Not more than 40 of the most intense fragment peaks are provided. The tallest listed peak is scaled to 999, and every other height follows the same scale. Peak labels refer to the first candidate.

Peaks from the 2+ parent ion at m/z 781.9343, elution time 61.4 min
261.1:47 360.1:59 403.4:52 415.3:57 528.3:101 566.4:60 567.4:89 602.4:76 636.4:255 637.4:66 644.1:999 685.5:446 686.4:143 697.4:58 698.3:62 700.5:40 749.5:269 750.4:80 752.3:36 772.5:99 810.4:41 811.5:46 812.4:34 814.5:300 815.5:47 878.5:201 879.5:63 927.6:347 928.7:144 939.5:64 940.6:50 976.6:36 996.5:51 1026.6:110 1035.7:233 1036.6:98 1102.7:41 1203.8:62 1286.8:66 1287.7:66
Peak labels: y7 at 685.5, y8 at 814.5, y9 at 927.6, y10 at 1026.6, y12 at 1286.8, y12++ at 644.1, y13++ at 700.5, b5 at 636.4, b6 at 749.5, b7 at 878.5, b12 at 1287.7, b5 isotope at 637.4, y7 isotope at 686.4, b6 isotope at 750.4, y8 isotope at 815.5, b7 isotope at 879.5, y9 isotope at 928.7
Match: YLPYVIEPAAGLTR (99%)
Modified residues: none
Elemental formula: C74H115N17O20
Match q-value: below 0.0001
Protein: Glycine--tRNA ligase (glyQS, U1GP05)
Protein positions: 318-331
Precursor neutral mass: 1561.854 Da
Stretches of unproven order: P3-Y4, P8-L12, T13-R14

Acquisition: Derived from Cutibacterium granulosum DSM 20700. The proteins were cleaved with trypsin. The mass spectrometer used was Orbitrap Fusion Lumos, with CID as the fragmentation method. Fragment tolerance: 0.5 m/z.